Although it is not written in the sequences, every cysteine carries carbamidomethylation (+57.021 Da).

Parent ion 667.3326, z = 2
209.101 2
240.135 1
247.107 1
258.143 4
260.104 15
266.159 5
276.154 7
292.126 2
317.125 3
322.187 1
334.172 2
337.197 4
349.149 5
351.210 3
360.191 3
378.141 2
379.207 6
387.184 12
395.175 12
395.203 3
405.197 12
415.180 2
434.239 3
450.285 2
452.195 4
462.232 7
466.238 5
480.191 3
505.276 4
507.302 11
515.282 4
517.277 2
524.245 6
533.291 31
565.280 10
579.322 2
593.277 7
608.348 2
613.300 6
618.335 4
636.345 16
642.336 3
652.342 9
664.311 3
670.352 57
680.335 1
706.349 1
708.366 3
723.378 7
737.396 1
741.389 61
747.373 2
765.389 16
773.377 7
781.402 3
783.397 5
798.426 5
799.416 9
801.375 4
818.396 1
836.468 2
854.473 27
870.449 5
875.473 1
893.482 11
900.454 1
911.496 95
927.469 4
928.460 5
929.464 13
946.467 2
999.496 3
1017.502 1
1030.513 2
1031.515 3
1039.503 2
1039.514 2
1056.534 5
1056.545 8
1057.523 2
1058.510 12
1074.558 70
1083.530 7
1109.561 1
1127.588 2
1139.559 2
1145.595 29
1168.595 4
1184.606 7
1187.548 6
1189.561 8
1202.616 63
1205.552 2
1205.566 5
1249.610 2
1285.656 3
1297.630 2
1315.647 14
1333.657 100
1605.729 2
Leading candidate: MGAYGLAHKEEK
P(correct): 99%
Formula: C58H92N16O18S; Calculated monoisotopic mass: 1332.6496 Da; Precursor error: +0.8 ppm; Cleavages seen: 11 of 11; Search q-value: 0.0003; Source protein: Epididymal-specific lipocalin-5 (Lcn5, A2AJB7); Position in protein: 53-64; Stretches of unproven order: none
Fragment ions: 209.10 = int. AH | 258.14 = y(2)-H2O | 260.10 = b(3) | 266.16 = int. HK | 276.15 = y(2) | 322.19 = int. LAH | 337.20 = int. AHK | 349.15 = int. GAYG | 379.21 = int. GLAH | 387.18 = y(3)-H2O | 395.20 = int. HKE | 405.20 = y(3) | 450.29 = int. LAHK | 452.20 = a(5) | 466.24 = int. AHKE | 480.19 = b(5) | 515.28 = y(4)-H2O | 524.25 = int. HKEE | 533.29 = y(4) | 565.28 = a(6) | 593.28 = b(6) | 652.34 = y(5)-H2O | 664.31 = b(7) | 670.35 = y(5) | 723.38 = y(6)-H2O | 741.39 = y(6) | 773.38 = a(8) | 801.38 = b(8) | 836.47 = y(7)-H2O | 854.47 = y(7) | 893.48 = y(8)-H2O | 911.50 = y(8) | 929.46 = b(9) | 1030.51 = a(10) | 1056.55 = y(9)-H2O | 1057.52 = y(9)-NH3 | 1058.51 = b(10) | 1074.56 = y(9) | 1127.59 = y(10)-H2O | 1145.60 = y(10) | 1184.61 = y(11)-H2O | 1187.55 = b(11) | 1202.62 = y(11) | 1333.66 = precursor

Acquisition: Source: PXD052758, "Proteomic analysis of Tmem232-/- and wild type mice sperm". The analysed material came from Mus musculus. Conditions of this sample: material: sperm from caudal epididymis; time: 8 weeks old; multiplexed genotypes: Tmem232 knockout and wild type. The peptides come from proteins digested with trypsin. The measurements were made on timsTOF Pro. Multiply charged fragments may be listed at their singly charged m/z, since the data were charge-deconvoluted.